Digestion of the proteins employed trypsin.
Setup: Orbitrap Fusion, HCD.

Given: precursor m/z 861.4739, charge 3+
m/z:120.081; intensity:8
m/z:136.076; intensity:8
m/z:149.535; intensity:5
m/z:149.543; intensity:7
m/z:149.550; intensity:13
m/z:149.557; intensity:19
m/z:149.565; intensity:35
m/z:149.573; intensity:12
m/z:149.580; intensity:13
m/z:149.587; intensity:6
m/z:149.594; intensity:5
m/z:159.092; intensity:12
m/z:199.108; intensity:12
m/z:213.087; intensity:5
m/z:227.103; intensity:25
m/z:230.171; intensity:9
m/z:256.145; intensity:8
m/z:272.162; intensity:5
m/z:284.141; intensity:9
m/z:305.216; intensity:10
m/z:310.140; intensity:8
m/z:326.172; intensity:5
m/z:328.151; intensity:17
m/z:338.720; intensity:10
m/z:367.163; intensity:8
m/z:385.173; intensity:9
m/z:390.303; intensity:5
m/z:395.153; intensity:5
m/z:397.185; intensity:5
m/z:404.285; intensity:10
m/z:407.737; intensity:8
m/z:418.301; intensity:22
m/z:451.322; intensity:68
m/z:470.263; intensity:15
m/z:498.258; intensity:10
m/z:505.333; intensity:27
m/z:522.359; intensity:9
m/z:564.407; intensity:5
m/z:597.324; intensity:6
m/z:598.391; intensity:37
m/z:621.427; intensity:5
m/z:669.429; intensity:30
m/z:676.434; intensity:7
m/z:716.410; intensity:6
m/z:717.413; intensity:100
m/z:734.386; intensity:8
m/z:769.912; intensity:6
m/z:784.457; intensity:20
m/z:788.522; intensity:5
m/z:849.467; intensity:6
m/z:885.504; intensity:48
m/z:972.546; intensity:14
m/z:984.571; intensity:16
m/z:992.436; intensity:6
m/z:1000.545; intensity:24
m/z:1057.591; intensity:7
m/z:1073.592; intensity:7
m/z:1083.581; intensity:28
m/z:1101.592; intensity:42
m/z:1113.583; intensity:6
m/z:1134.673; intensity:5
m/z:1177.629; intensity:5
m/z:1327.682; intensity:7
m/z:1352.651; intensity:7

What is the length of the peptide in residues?
Residues: 18.

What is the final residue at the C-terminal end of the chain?
Lysine (K).

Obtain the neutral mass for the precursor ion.
Multiplying (m/z − 1.00728) by 3 gives a neutral mass of 2581.400 Da.

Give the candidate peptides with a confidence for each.
[TMTpro]-LSPDPWTPETGLVTDAFK[TMTpro]
Certainty: 99%
Next best: nothing close

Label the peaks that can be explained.
ion	m/z
b4	717.413
y1	451.322
y5	885.504
b7	1101.592
y2	598.391
y3	669.429
b7-H2O	1083.581
b2	505.333
PE internal	227.103
b6	1000.545
b1	418.301
y4	784.457
TPE internal	328.151
y6	984.571
a6	972.546
Imm-W	159.092
TP internal	199.108
PETGL internal	498.258
intact tag	305.216
PW internal	284.141
PETG internal	385.173
Imm-F	120.081
PW-CO internal	256.145
PDP internal	310.140
b9	1327.682
a7	1073.592
PETGLV internal	597.324
PD internal	213.087
TGL internal	272.162
a1	390.303

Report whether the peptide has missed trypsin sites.
There are none.